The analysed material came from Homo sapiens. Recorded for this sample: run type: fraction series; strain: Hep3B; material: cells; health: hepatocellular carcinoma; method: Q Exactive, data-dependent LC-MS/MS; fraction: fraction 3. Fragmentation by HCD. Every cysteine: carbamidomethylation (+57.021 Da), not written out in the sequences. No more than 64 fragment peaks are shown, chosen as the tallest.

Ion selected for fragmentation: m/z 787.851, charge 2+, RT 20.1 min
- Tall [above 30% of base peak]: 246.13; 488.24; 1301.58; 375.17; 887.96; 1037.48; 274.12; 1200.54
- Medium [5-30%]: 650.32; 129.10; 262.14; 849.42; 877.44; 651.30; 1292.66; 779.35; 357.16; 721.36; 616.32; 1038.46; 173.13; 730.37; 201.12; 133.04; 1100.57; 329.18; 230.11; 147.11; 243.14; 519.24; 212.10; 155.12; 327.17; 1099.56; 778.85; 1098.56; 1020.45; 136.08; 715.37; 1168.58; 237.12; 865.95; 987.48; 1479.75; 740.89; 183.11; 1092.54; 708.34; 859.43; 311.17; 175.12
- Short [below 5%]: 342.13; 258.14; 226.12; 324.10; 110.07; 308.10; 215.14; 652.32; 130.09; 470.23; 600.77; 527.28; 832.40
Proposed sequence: CLTYCFNKPEDK
Probability correct: 99%
Modified residues: only the fixed ones
Calculated mass: 1573.6905 Da
Explained intensity: 63%
Backbone bonds with an ion: 9 of 11
Order not shown by the fragments: C1-L2, P9-E10
Assigned peaks:
246.13  a2
488.24  y4
1301.58  y10
375.17  b3
1037.48  y8
274.12  b2
1200.54  y9
129.10  y1-H2O
262.14  y2
877.44  y7
651.30  y10++
779.35  prec-NH3++
357.16  b3-H2O
616.32  y5
730.37  y6
133.04  a1
147.11  y1
243.14  NK internal
519.24  y8++
778.85  prec-H2O++
1020.45  y8-NH3
136.08  imm(Y)
859.43  y7-H2O
342.13  PED internal
324.10  YC internal
308.10  CF internal
215.14  LT internal
130.09  y1-NH3
470.23  y4-H2O
600.77  y9++